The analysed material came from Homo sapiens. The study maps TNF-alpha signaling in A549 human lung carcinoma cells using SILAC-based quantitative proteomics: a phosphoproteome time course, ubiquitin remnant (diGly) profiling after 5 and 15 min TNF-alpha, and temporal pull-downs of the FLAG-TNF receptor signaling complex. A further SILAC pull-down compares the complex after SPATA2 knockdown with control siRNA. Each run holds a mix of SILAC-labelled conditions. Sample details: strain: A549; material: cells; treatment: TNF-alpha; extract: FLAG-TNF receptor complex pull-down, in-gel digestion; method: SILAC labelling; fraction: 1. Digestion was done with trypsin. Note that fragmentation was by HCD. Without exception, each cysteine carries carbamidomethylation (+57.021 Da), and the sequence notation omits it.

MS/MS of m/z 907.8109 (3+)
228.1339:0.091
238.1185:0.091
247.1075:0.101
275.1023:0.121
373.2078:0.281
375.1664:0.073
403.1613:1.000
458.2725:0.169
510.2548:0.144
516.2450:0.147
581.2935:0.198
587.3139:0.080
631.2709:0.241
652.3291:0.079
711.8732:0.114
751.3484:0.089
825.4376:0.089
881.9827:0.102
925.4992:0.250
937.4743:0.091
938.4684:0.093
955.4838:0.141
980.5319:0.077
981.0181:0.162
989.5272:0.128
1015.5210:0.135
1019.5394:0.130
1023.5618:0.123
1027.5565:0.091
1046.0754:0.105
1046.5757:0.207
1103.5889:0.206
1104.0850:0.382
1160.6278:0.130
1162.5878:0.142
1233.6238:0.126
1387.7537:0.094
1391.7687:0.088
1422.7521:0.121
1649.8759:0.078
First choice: [Gln->pyro-Glu]-QYQIDLQSINIGTAQWHQLKPEK
ID confidence: probable, 90%
Molecular formula: C123H189N33O37; Monoisotopic mass: 2720.3922 Da; Precursor mass error: +6.9 ppm; Share of listed intensity explained: 65%; Bond coverage: 10 of 22; Protein match: Intermembrane lipid transfer protein VPS13B (VPS13B, Q7Z7G8); Species: Homo sapiens; Order taken from the database: Q1-Y2, N10-I11, G12-K20, P21-K23
Fragment annotation: 228.13 -> internal IN | 247.11 -> a2 | 275.10 -> b2 | 373.21 -> y3 | 375.17 -> a3 | 403.16 -> b3 | 516.25 -> b4 | 631.27 -> b5 | 711.87 -> y12 2+ | 825.44 -> y14 2+ | 881.98 -> y15 2+ | 925.50 -> y16 2+ | 980.53 -> y17-H2O 2+ | 981.02 -> y17-NH3 2+ | 989.53 -> y17 2+ | 1046.08 -> y18 2+ | 1046.58 -> y18 2+ iso1 | 1103.59 -> y19 2+ | 1104.09 -> y19 2+ iso1 | 1422.75 -> y12 | 1649.88 -> y14